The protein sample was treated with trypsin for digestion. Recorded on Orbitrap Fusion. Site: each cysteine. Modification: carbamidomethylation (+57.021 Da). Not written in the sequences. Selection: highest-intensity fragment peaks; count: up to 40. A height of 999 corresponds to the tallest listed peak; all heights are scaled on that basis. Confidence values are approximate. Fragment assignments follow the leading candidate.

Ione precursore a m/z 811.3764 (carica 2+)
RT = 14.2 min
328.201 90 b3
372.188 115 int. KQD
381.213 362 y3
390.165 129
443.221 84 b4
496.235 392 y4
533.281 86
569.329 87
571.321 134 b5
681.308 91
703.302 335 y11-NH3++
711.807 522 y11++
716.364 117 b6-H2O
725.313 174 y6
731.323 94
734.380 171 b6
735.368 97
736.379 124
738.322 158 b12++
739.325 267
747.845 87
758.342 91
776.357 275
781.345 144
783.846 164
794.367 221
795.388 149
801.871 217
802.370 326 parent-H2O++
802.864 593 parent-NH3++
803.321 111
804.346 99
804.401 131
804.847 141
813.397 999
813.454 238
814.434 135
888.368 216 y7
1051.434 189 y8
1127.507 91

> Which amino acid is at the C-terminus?
It is lysine (K).

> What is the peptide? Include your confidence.
AKQDKYYNDDFSK (99%)

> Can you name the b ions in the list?
b3, b4, b5, b6 and b12.